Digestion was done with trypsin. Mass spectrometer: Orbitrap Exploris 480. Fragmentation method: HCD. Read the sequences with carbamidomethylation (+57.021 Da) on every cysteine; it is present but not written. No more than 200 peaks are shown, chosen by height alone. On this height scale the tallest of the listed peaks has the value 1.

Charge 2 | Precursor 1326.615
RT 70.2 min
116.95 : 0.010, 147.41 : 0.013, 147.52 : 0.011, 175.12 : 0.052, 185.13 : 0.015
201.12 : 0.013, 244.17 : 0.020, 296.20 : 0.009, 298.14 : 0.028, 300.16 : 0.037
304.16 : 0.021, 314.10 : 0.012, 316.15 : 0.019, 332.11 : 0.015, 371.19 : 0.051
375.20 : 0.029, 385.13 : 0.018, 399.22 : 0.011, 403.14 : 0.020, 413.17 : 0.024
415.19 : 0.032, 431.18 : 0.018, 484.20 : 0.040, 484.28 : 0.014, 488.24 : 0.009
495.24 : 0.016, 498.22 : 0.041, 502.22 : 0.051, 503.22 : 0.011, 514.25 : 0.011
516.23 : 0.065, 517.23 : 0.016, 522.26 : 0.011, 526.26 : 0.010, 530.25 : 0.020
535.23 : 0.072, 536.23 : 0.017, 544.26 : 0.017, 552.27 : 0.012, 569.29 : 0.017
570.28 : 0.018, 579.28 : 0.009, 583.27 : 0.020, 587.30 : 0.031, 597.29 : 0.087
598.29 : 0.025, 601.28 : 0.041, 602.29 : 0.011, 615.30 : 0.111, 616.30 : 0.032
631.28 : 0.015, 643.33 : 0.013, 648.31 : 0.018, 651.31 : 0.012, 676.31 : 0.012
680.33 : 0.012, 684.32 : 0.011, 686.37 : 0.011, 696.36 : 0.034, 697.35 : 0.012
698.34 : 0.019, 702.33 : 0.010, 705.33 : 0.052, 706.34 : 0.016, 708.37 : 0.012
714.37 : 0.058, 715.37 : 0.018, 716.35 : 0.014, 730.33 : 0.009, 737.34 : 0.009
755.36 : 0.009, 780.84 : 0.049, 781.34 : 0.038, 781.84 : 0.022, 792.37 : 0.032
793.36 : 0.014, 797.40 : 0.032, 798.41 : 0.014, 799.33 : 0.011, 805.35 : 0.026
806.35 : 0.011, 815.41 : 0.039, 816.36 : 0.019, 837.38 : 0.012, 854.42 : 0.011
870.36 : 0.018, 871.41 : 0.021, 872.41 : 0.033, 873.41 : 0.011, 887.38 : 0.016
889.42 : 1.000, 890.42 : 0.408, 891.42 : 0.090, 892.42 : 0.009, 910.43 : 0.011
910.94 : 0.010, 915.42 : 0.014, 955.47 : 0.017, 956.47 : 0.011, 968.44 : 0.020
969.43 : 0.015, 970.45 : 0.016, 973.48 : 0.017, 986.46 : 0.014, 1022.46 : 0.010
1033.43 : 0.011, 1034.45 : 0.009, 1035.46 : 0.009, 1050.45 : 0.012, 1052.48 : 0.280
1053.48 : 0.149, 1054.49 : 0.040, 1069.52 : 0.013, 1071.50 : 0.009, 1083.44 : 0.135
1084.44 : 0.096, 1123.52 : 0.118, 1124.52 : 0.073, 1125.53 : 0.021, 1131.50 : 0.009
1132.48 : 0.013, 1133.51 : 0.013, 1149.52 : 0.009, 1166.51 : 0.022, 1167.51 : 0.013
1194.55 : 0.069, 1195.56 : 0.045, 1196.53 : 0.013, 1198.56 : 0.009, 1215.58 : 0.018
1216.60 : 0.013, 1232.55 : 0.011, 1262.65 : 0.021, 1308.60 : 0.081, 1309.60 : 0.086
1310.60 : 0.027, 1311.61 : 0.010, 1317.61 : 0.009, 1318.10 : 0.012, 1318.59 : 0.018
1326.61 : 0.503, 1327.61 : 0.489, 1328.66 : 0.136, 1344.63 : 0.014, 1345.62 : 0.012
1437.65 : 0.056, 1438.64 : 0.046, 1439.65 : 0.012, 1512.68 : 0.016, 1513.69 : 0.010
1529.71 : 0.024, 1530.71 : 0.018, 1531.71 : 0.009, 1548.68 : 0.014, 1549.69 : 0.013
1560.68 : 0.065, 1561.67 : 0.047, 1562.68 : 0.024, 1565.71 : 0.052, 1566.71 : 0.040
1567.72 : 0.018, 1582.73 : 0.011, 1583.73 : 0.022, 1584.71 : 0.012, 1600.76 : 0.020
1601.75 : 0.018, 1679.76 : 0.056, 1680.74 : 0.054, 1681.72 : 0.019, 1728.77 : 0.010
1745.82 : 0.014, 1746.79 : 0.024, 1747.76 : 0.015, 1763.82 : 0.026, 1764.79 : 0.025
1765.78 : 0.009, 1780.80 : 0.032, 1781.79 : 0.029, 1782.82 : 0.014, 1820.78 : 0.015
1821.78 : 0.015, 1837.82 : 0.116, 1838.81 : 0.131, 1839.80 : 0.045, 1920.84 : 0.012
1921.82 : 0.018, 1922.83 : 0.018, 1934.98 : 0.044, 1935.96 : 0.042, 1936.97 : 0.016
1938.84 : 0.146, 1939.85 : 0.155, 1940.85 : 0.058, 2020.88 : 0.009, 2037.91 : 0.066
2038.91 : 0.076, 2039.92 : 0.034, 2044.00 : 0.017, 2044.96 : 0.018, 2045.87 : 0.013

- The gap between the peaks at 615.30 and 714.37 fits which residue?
  The residue mass of valine (V) is 99.07, which matches the gap of 99.07.

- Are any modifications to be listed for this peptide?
  The answer is no.

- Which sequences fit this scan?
  1. LADDTVVTGTNQENAAYPSGLCAER, 99%

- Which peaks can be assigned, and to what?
  y1 = 175.12, b2 = 185.13, internal TV = 201.12, internal DTV-H2O = 298.14, b3 = 300.16, y2 = 304.16, internal DDT-H2O = 314.10, internal DTV = 316.15, internal DDT = 332.11, y3 = 375.20, internal ADDT = 403.14, b4 = 415.19, internal DDTV = 431.18, a5 = 488.24, b5-H2O = 498.22, b5 = 516.23, b5 isotope = 517.23, y4 = 535.23, y4 isotope = 536.23, a6 = 587.30, b6-H2O = 597.29, b6-H2O isotope = 598.29, b6 = 615.30, b6 isotope = 616.30, y5-NH3 = 631.28, y5 = 648.31, a7 = 686.37, b7-H2O = 696.36, y6 = 705.33, y6 isotope = 706.34, b7 = 714.37, b7 isotope = 715.37, y7 = 792.37, b8-H2O = 797.40, b8-H2O isotope = 798.41, b8 = 815.41, b9-H2O = 854.42, y8-H2O = 871.41, y8 = 889.42, y8 isotope = 890.42, y8 2nd isotope = 891.42, y8 3rd isotope = 892.42, b10-H2O = 955.47, b10-H2O isotope = 956.47, b10 = 973.48, y9-NH3 = 1035.46, y9 = 1052.48, y9 isotope = 1053.48, y9 2nd isotope = 1054.49, b11-H2O = 1069.52, y10 = 1123.52, y10 isotope = 1124.52, y10 2nd isotope = 1125.53, y11 = 1194.55, y11 isotope = 1195.56, b12-NH3 = 1198.56, b12 = 1215.58, y12 = 1308.60, y12 isotope = 1309.60, y12 2nd isotope = 1310.60, precursor-H2O 2+ = 1317.61, precursor-NH3 2+ = 1318.10, precursor-NH3 2+ isotope = 1318.59, precursor 2+ = 1326.61, b13 = 1344.63, y13 = 1437.65, b15-NH3 = 1512.68, b15-NH3 isotope = 1513.69, b15 = 1529.71, b15 isotope = 1530.71, b15 2nd isotope = 1531.71, y14-NH3 = 1548.68, y14-NH3 isotope = 1549.69, y14 = 1565.71, y14 isotope = 1566.71, y14 2nd isotope = 1567.72, b16-H2O = 1582.73, b16-NH3 = 1583.73, b16 = 1600.76, y15 = 1679.76, b17-H2O = 1745.82, b17-NH3 = 1746.79, b17 = 1763.82, y16 = 1780.80, y16 isotope = 1781.79, y17-NH3 = 1820.78, y17-NH3 isotope = 1821.78, y17 = 1837.82, y17 isotope = 1838.81, y18-H2O = 1920.84, y18-NH3 = 1921.82, y18-NH3 isotope = 1922.83, y18 = 1938.84, y18 isotope = 1939.85, y18 2nd isotope = 1940.85, y19-NH3 = 2020.88, y19 = 2037.91, y19 isotope = 2038.91, y19 2nd isotope = 2039.92